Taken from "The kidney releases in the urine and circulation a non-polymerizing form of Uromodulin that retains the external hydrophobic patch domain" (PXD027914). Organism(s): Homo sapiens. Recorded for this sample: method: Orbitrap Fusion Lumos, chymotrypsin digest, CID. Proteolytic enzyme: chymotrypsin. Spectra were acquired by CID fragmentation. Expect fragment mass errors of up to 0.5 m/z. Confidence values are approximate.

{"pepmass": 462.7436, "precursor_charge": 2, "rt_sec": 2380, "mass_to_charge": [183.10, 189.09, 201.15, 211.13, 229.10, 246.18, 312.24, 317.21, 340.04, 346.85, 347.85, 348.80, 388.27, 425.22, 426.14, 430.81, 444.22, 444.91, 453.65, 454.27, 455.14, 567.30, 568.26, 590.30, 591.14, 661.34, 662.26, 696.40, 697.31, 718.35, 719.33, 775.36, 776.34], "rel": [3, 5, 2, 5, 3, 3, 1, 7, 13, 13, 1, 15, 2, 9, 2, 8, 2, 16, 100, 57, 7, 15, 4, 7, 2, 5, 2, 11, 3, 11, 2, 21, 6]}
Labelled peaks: 189.09 [y2], 246.18 [y3], 317.21 [y4], 454.27 [y5], 567.30 [y6], 696.40 [y7], 348.80 [y7++], 229.10 [b2], 211.13 [b2-H2O], 590.30 [b5-H2O], 661.34 [b6-H2O], 718.35 [b7-H2O], 775.36 [b8-H2O], 201.15 [a2], 453.65 [parent-H2O++], 455.14 [y5 isotope], 568.26 [y6 isotope], 591.14 [b5-H2O isotope], 662.26 [b6-H2O isotope], 697.31 [y7 isotope], 719.33 [b7-H2O isotope], 776.34 [b8-H2O isotope]
Sequence: EVEIHAGGL [99%]
PTMs: none
Theoretical neutral mass: 923.4712 Da
Share of listed intensity explained: 81%
Backbone bonds with an ion: 6 of 8
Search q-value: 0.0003
Source protein: Monocyte differentiation antigen CD14 (CD14, P08571)
Organism: Homo sapiens
Neutral mass: 923.473 Da